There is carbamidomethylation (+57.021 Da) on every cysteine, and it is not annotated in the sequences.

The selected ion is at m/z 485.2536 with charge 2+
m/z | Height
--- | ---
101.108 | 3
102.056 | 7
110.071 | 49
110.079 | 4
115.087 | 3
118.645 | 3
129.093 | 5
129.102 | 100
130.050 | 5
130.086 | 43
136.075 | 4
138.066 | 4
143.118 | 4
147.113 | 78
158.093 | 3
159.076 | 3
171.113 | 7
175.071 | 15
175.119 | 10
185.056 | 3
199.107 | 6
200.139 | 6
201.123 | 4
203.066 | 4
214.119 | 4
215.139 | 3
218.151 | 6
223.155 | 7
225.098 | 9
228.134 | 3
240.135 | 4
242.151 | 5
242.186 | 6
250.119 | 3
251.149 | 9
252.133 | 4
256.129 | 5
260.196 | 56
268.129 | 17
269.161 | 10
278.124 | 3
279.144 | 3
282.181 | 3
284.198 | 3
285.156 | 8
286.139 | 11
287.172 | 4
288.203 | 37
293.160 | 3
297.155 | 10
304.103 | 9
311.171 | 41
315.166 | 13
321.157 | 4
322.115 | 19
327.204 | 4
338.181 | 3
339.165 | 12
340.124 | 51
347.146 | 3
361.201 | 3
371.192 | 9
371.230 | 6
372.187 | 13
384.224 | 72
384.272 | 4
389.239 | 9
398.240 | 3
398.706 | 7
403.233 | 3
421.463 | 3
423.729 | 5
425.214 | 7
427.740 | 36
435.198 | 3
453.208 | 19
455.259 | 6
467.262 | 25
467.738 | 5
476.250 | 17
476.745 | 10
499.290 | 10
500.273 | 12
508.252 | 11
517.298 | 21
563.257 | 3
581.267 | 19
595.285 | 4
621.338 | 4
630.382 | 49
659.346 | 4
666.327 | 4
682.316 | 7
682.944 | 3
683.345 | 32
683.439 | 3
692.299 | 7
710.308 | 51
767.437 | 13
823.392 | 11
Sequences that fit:
  DSHIQELK, 0.99
Modifications: none
Monoisotopic mass: 968.4927 Da
Mass error: -0.1 ppm
Intensity explained: 66%
Cleavages seen: 7 of 7
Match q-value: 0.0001
Residues the ladder does not order: none
Fragment ions: 147.113 y1, 260.196 y2, 389.239 y3, 517.298 y4, 630.382 y5, 767.437 y6, 384.224 y6^2, 427.740 y7^2, 203.066 b2, 340.124 b3, 453.208 b4, 581.267 b5, 710.308 b6, 823.392 b7, 129.102 y1-18, 130.086 y1-17, 242.186 y2-18, 371.230 y3-18, 499.290 y4-18, 500.273 y4-17, 185.056 b2-18, 322.115 b3-18, 435.198 b4-18, 563.257 b5-18, 692.299 b6-18, 347.146 b6-17^2, 175.071 a2, 425.214 a4, 682.316 a6, 476.250 precursor-18^2, 223.155 int. HI-28, 225.098 int. SH, 242.151 int. IQ, 251.149 int. HI, 338.181 int. SHI, 371.192 int. IQE, 508.252 int. HIQE, 101.108 immonium K, 102.056 immonium E, 110.071 immonium H

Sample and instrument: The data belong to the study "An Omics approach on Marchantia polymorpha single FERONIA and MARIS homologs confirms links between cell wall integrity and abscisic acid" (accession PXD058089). The origin of the sample is Marchantia polymorpha. Sample conditions: run type: fraction series; material: thallus with rhizoids; pooled conditions: Tak-1, Tak-2, Mpfer-1, Mpmri-1; extract: strong cation exchange fractionation; fraction: SCX fraction 7. Protease used: trypsin. Fragmentation: HCD; instrument: Q Exactive Plus.